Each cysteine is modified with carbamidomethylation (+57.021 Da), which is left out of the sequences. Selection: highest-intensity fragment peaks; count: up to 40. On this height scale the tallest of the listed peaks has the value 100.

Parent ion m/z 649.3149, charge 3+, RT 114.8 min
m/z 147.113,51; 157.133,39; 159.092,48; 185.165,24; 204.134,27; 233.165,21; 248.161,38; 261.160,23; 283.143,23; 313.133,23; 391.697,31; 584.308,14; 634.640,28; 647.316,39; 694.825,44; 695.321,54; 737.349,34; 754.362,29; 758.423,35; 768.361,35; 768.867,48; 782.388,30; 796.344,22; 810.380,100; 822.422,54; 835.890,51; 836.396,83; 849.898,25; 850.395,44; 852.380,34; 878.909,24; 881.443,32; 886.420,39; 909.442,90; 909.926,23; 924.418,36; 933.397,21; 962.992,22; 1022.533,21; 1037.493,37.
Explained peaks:
m/z 147.113: y1 +K
m/z 248.161: y2 +T
m/z 796.344: y6
m/z 924.418: y7 +Q
m/z 1037.493: y8 +L
m/z 647.316: b5
m/z 810.380: b6 +Y
m/z 909.442: b7 +V
m/z 1022.533: b8 +L
m/z 694.825: b11 2+ +QSE[+21.9819]
m/z 768.361: b12 2+ +F
m/z 849.898: b13 2+ +Y
m/z 782.388: a6
m/z 695.321: b11 2+ isotope
m/z 768.867: b12 2+ isotope
m/z 850.395: b13 2+ isotope
First choice: VDREFYVLQSEFYTK with a sodium ion in place of a proton (+21.982 Da); the site is not settled
Reliability: strong
From protein: Copper-containing nitrite reductase (B9G79_06270, A0A1Z3N6X4); Species: Bdellovibrio bacteriovorus; Neutral mass: 1944.923 Da

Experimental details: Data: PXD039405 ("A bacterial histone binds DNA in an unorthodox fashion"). Recorded for this sample: organism: Bdellovibrio bacteriovorus; material: cells; extract: whole cell extract; method: Q Exactive, HCD, 120 min gradient. The proteins were cleaved with trypsin. The fragmentation method was HCD.